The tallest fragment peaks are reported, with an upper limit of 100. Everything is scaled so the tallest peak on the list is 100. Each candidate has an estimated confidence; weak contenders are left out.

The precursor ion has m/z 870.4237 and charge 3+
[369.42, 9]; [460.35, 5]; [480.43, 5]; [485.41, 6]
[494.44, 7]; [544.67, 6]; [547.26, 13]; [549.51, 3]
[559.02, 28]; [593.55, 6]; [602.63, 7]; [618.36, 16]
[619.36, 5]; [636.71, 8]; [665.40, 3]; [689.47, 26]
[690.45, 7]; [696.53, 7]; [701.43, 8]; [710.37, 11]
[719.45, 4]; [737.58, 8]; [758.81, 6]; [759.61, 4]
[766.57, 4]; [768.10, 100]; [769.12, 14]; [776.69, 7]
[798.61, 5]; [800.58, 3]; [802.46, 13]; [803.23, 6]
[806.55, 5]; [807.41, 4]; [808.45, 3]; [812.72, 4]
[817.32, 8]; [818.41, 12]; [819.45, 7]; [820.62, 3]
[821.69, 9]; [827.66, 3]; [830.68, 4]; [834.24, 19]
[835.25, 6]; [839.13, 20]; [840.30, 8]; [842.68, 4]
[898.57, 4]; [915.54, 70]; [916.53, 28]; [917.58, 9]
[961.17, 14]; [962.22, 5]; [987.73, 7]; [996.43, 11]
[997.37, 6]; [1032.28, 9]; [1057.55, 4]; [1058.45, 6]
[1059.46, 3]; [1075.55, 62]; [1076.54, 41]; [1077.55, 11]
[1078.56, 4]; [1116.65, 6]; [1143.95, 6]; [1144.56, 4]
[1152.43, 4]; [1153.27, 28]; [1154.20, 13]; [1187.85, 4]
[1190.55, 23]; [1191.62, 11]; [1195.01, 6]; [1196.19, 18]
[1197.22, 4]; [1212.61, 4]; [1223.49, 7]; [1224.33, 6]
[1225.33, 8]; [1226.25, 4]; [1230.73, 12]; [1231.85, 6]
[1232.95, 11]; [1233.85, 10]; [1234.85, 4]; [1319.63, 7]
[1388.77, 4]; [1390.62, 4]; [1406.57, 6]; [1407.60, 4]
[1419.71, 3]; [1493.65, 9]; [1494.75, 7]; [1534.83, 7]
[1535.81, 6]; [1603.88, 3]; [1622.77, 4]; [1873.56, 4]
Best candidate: (itraq8)-K(itraq8)SYESSEDC(cam)PEAASSPTR
Conf.: firm
Calculated monoisotopic mass: 2608.2536 Da; Precursor mass error: -1.7 ppm; Observed mass: 2608.249 Da
Matched peaks:
* 369.42 = b1^2
* 460.35 = y4
* 494.44 = b3^2
* 547.26 = y5
* 559.02 = b4^2
* 618.36 = y6
* 619.36 = y6 isotope
* 689.47 = y7
* 690.45 = y7 isotope
* 710.37 = b7^2
* 737.58 = b1
* 768.10 = b8^2
* 806.55 = b2-H2O
* 818.41 = y8
* 819.45 = y8 isotope
* 839.13 = b9-H2O^2
* 915.54 = y9
* 916.53 = y9 isotope
* 961.17 = b11^2
* 987.73 = b3
* 996.43 = b12^2
* 1032.28 = b13^2
* 1057.55 = y10-H2O
* 1058.45 = y10-NH3
* 1059.46 = y10-NH3 isotope
* 1075.55 = y10 or b14^2
* 1116.65 = b4
* 1190.55 = y11
* 1191.62 = y11 isotope
* 1319.63 = y12
* 1406.57 = y13
* 1407.60 = y13 isotope
* 1419.71 = b7
* 1493.65 = y14
* 1494.75 = y14 isotope
* 1534.83 = b8
* 1535.81 = b8 isotope
* 1622.77 = y15

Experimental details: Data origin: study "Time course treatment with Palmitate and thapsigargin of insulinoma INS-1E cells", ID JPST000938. Sampled organism(s): Rattus rattus. Sample details: material: INS-1E insulinoma cells; strain: INS-1E. The protease used was trypsin. MS2 spectra: CID, acquired on LTQ Orbitrap Velos. Fragments were measured at unit resolution, so match them within 0.5 m/z.